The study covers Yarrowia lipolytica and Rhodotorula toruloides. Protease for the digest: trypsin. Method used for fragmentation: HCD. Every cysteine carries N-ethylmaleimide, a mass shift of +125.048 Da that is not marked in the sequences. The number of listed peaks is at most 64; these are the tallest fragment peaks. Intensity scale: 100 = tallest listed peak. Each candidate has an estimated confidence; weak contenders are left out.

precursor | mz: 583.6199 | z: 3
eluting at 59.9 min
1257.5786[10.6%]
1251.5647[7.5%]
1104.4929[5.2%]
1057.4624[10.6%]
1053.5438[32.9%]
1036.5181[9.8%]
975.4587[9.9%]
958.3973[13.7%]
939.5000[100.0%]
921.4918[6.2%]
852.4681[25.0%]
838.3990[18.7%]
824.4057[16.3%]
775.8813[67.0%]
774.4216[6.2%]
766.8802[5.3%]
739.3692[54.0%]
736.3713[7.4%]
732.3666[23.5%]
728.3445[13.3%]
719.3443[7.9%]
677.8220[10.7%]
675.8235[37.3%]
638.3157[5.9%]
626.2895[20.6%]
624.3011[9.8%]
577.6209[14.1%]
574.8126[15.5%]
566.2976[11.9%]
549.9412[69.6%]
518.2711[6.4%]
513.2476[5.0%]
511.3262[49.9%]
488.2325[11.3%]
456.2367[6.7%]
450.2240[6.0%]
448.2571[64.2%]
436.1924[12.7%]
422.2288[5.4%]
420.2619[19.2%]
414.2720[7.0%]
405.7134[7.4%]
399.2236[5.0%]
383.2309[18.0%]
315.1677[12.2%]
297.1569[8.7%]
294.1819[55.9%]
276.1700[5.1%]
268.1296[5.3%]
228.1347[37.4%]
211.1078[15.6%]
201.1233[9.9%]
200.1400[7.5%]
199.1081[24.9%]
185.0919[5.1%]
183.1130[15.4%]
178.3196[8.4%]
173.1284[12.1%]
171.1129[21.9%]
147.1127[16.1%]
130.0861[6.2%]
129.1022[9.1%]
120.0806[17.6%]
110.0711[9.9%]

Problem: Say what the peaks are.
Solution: 147.1127 = y1 +K, 294.1819 = y2 +F, 624.3011 = y5 +NTD, 838.3990 = y7 +VN(+0.98), 975.4587 = y8 +H, 488.2325 = y8²⁺, 1104.4929 = y9 +E, 1251.5647 = y10 +F, 626.2895 = y10²⁺, 675.8235 = y11²⁺ +V, 732.3666 = y12²⁺ +L, 775.8813 = y13²⁺ +S, 824.4057 = y14²⁺ +P, 549.9412 = y14³⁺, 199.1081 = b2 +TP, 399.2236 = b4 +SL, 456.2367 = b8²⁺, 728.3445 = b13²⁺, 129.1022 = y1-H2O, 130.0861 = y1-NH3, 276.1700 = y2-H2O, 766.8802 = y13-H2O²⁺, 268.1296 = b3-H2O, 719.3443 = b13-H2O²⁺, 171.1129 = a2, 577.6209 = precursor-H2O³⁺, 513.2476 = int(VFEH), 110.0711 = imm. H, 120.0806 = imm. F

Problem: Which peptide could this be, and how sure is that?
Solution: TPSLVFEHVN(+0.98)NTDFK
Match confidence: 0.90
Competing matches: TPSLVFEHVNN(+0.98)TDFK, probability 0.05
Too few site-determining ions to place the modification firmly.